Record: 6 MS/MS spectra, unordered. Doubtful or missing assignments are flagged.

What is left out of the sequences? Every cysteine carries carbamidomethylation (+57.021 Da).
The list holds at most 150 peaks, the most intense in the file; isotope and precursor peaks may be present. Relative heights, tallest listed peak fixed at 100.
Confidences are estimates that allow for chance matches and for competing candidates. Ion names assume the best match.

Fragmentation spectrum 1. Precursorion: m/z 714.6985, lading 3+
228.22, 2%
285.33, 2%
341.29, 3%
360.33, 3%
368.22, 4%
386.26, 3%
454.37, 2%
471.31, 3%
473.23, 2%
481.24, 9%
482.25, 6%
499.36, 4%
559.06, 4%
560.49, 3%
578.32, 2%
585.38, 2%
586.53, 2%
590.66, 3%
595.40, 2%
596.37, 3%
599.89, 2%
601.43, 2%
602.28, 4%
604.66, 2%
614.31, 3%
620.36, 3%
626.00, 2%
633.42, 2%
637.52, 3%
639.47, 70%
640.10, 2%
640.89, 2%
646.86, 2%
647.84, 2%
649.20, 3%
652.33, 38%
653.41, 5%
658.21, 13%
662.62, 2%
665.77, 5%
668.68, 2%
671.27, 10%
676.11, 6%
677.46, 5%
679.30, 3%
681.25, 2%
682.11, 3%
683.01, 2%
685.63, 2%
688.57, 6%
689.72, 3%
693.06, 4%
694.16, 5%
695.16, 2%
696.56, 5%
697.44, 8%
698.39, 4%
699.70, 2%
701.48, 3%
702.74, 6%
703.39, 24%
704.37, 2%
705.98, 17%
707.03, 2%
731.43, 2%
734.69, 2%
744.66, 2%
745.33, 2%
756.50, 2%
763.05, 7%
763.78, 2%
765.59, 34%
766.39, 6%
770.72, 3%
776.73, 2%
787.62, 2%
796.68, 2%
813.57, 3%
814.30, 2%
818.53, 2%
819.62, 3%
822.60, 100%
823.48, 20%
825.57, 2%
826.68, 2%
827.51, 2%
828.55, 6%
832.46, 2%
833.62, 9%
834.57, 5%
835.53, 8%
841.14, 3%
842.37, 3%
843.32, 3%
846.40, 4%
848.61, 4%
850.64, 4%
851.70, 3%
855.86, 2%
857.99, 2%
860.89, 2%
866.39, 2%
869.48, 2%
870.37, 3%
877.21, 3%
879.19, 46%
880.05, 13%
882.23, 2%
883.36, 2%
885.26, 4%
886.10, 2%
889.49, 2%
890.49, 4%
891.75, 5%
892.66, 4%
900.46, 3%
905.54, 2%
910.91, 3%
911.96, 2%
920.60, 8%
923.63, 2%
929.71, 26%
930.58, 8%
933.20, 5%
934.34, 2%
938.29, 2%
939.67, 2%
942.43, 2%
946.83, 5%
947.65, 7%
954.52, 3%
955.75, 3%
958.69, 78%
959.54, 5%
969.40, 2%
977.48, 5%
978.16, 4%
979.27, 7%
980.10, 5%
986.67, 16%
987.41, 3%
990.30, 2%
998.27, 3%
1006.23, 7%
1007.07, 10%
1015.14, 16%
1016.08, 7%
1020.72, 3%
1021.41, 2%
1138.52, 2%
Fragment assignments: no assignments
Peptide: no reliable match

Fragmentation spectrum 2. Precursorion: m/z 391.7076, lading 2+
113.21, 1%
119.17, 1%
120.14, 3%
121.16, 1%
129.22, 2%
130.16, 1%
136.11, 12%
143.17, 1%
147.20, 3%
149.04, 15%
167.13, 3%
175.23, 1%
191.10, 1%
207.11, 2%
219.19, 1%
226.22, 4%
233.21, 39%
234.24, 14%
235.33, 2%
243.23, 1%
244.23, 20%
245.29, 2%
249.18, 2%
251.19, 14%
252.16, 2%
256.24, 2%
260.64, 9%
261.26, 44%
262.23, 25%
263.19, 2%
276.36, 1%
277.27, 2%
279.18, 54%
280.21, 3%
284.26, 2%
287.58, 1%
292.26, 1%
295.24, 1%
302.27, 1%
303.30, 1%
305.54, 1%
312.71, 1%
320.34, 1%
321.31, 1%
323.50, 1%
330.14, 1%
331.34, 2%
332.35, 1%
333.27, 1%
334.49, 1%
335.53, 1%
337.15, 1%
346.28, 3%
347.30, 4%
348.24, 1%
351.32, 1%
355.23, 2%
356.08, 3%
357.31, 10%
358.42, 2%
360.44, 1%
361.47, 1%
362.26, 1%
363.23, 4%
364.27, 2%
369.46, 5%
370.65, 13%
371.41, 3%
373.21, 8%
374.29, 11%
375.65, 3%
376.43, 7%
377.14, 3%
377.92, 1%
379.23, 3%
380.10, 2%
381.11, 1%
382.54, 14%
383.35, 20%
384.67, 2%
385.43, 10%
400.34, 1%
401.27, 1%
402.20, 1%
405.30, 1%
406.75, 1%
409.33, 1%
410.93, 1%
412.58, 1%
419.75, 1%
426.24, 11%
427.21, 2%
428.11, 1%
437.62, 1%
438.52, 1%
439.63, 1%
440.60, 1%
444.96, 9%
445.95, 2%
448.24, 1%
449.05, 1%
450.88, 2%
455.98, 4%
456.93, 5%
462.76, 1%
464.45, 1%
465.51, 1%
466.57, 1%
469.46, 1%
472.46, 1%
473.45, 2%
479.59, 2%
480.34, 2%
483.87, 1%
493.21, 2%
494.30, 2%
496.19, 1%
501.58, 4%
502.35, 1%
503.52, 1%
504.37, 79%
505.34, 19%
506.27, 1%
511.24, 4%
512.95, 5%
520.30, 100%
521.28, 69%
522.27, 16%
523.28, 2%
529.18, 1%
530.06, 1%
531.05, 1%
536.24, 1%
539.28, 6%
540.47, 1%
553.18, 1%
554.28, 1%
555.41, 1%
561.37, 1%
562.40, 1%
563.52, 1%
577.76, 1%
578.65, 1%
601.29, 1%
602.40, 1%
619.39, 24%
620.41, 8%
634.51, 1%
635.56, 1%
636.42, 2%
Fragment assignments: no assignments
Peptide: no reliable match

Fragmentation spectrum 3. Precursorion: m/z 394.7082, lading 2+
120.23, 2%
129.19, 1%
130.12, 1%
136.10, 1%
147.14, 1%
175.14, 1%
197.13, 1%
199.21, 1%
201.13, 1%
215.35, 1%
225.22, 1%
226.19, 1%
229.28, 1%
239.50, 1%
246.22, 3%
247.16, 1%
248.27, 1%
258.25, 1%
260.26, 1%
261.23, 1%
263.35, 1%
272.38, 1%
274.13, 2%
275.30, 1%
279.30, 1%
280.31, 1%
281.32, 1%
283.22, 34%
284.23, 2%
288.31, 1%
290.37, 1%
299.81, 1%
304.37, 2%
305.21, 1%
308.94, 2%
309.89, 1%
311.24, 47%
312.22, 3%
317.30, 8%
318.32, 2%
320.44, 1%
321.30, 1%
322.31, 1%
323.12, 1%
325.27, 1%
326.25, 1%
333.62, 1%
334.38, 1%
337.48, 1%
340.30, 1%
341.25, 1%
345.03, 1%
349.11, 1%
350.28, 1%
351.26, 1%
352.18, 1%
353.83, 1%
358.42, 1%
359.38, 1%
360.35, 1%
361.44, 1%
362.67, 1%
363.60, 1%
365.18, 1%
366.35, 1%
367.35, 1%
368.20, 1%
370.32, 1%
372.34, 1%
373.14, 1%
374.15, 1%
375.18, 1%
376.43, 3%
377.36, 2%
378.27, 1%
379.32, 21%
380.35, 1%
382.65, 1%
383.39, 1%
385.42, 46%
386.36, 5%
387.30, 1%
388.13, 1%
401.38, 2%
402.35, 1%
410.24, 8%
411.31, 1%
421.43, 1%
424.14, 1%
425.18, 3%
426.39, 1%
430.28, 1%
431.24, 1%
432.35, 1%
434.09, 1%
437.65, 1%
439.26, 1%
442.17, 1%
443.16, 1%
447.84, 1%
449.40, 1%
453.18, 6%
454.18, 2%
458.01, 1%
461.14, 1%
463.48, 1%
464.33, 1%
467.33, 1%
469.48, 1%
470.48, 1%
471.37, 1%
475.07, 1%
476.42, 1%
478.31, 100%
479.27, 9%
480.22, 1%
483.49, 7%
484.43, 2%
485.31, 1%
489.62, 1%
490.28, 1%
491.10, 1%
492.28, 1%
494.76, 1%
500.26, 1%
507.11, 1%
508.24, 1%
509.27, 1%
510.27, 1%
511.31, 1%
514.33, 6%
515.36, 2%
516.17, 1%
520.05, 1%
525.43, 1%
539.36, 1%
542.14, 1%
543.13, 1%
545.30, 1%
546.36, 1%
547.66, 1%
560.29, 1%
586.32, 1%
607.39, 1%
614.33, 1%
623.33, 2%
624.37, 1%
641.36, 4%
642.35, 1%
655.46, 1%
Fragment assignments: no assignments
Peptide: no confident match

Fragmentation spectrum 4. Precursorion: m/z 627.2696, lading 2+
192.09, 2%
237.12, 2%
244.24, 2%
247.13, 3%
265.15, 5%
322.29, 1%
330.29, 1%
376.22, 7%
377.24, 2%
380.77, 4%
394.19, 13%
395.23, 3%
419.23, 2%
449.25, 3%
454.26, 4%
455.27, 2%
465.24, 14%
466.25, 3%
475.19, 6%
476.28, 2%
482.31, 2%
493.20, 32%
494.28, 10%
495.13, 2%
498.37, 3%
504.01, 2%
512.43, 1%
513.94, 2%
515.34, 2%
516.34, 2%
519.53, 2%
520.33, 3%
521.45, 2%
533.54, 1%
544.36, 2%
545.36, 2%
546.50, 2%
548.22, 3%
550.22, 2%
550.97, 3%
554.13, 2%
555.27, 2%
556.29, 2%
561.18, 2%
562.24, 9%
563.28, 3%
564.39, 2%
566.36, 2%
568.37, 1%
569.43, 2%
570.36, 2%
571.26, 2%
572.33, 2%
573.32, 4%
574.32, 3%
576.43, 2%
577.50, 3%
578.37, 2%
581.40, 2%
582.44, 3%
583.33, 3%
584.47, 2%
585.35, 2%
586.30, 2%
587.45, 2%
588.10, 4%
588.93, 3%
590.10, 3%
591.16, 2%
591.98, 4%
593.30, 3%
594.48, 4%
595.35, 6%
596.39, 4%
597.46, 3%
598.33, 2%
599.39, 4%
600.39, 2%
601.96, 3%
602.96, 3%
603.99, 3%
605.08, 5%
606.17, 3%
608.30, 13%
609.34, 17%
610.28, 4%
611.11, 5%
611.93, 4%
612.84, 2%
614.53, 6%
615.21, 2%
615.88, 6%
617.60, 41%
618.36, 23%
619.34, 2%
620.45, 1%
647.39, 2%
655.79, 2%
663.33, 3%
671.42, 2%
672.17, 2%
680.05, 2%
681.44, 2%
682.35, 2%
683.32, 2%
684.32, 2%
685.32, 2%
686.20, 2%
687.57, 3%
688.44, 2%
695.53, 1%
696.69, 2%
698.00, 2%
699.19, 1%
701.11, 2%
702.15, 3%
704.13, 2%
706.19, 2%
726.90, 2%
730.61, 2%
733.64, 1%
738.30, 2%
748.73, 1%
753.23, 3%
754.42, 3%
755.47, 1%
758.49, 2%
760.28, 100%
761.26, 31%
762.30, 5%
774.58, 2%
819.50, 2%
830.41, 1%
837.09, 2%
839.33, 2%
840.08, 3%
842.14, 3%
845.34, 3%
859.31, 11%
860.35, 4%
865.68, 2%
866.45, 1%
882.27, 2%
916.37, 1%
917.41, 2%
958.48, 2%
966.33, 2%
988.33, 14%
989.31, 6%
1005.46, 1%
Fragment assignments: no assignments
Peptide: unknown

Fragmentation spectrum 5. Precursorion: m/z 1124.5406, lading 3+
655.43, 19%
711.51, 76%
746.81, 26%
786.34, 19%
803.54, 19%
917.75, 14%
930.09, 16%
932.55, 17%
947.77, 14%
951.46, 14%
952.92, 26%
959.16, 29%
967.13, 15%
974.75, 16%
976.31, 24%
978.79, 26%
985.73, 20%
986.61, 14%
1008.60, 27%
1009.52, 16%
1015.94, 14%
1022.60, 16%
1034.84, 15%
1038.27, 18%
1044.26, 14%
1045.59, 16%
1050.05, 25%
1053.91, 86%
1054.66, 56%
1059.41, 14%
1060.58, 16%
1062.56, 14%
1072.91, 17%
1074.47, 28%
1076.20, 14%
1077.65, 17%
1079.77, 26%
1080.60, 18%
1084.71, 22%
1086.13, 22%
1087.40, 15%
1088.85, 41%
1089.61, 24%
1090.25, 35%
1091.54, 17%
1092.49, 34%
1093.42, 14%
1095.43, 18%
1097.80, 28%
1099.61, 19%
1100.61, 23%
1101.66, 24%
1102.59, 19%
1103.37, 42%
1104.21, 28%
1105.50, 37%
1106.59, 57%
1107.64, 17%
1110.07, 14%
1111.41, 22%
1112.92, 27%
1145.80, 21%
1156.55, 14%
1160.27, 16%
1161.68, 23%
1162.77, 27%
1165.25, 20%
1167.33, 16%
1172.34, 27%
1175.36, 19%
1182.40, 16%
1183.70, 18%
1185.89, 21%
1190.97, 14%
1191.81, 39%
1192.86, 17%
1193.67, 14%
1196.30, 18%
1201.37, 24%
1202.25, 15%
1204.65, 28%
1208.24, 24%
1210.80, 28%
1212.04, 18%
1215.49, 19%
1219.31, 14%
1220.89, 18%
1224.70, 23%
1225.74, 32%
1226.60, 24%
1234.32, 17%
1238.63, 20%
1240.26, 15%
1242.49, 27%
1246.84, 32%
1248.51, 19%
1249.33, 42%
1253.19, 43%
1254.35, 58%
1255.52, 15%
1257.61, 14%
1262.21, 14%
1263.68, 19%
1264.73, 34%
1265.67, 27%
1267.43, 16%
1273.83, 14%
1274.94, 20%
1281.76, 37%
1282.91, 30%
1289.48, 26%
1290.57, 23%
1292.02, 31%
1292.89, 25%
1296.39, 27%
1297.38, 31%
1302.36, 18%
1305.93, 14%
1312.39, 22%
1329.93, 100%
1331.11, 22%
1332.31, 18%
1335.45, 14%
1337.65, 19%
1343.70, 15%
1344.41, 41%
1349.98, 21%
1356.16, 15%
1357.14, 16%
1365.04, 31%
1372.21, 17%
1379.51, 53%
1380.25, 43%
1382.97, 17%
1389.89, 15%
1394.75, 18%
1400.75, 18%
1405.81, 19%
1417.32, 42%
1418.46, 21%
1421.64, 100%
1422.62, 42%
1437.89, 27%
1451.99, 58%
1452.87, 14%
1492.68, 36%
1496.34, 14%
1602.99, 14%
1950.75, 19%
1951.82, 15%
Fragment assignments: no assignments
Peptide: unknown

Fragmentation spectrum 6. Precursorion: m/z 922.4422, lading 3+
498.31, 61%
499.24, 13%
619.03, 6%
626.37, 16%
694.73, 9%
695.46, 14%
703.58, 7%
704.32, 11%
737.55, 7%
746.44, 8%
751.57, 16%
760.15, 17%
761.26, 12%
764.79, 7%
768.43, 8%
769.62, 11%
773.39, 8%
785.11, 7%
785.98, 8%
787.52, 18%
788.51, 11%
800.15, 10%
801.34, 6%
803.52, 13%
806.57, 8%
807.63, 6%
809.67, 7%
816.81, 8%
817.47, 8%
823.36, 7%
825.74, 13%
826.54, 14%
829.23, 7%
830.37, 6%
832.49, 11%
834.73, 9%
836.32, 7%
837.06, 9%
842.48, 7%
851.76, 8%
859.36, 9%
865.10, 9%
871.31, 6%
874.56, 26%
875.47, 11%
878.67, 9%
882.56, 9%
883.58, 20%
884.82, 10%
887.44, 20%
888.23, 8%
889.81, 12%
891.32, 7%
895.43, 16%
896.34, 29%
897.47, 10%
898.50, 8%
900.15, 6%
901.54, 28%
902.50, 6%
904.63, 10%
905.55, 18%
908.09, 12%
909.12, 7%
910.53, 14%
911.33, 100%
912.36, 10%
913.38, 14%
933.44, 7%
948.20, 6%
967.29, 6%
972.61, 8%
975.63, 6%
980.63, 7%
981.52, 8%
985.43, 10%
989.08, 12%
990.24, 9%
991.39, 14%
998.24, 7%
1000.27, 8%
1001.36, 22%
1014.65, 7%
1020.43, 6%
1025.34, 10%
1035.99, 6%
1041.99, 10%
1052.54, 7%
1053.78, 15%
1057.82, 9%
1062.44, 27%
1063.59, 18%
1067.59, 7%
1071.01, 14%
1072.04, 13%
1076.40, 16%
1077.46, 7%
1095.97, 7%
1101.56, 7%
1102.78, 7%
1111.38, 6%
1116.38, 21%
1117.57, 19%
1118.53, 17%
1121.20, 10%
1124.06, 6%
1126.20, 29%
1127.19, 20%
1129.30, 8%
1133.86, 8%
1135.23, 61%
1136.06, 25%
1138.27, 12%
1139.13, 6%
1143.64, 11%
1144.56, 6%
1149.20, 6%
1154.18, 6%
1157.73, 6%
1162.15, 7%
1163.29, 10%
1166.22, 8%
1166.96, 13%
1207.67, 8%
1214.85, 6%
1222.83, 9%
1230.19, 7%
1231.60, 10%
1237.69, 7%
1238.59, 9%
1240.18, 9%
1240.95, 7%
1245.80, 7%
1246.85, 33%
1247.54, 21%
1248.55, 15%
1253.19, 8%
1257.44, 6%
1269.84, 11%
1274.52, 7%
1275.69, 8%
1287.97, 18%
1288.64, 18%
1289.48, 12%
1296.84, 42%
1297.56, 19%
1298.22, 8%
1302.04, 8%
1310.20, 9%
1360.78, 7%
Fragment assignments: no assignments
Peptide: none found

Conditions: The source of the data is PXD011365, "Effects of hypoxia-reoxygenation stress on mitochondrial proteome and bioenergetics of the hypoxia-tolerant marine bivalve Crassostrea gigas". The biological source of the sample is Magallana gigas. The digestion used trypsin. Fragment tolerance: 0.5 m/z.